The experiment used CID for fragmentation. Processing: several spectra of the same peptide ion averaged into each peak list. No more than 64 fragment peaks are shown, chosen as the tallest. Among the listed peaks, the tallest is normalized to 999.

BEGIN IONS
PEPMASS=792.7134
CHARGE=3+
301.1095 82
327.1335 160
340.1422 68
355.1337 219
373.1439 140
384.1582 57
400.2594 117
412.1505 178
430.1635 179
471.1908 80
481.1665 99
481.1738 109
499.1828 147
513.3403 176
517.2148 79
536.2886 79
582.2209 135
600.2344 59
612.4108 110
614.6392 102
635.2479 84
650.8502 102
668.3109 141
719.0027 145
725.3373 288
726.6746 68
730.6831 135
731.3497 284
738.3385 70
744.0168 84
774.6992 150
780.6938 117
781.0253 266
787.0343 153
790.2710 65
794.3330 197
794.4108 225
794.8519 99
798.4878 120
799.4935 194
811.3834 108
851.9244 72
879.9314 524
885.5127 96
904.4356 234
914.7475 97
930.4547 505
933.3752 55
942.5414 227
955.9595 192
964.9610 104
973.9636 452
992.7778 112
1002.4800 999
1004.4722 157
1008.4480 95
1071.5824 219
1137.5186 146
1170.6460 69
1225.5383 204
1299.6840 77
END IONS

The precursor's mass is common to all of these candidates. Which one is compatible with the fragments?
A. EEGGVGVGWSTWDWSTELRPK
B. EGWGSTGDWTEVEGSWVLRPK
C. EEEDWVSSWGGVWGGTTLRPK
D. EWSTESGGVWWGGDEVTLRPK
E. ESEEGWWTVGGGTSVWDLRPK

(B)
Matched b and y ions by option: 4 for A, 17 for B, 2 for C, 5 for D and 2 for E.

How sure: 99%
Fragment annotation: b3-H2O (355.1337); b3 (373.1439); y3 (400.2594); b4-H2O (412.1505); b4 (430.1635); b5-H2O (499.1828); y4 (513.3403); y9 2+ (536.2886); b6-H2O (600.2344); y5 (612.4108); y19 3+ (730.6831); p-NH3 3+ (787.0343); b8 (790.2710); y6 (798.4878); y15 2+ (879.9314); y7 (885.5127); y16 2+ (930.4547); y8 (942.5414); y17-H2O 2+ (964.9610); y17 2+ (973.9636); y18 2+ (1002.4800); y9 (1071.5824); y10 (1170.6460); y11 (1299.6840)